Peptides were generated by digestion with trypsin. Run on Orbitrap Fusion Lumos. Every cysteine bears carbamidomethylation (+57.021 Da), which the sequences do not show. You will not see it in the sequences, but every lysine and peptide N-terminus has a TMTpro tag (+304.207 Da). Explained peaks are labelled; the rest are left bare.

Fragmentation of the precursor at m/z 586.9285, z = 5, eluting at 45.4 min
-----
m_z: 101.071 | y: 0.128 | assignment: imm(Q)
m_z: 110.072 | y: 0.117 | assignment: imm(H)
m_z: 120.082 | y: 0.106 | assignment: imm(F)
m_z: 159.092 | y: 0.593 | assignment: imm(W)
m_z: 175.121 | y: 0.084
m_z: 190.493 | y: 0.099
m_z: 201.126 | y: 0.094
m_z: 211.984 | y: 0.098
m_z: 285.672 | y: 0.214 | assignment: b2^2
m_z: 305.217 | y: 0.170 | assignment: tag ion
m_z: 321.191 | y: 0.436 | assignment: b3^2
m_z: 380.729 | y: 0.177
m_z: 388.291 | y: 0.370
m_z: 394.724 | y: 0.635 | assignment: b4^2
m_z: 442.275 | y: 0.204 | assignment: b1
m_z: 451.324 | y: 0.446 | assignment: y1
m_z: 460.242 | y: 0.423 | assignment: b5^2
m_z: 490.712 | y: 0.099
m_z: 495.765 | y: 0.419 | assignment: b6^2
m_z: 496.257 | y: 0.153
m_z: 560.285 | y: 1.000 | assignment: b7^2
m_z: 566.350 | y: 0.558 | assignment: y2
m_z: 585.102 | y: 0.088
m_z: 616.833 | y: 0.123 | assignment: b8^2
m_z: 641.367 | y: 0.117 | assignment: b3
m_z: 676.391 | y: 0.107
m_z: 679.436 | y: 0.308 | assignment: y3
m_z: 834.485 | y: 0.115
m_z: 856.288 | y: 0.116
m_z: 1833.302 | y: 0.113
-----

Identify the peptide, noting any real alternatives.
#1 HQAFMAELASNKEWLDK (0.99)

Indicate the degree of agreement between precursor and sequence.
Theoretical m/z = 586.9261, thus error = +4.1 ppm.

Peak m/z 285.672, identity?
At m/z 285.672 the ion is b2^2, which denotes the first 2 residues (HQ), charge 2+.

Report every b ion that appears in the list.
b1, b2, b3, b4, b5, b6, b7 and b8.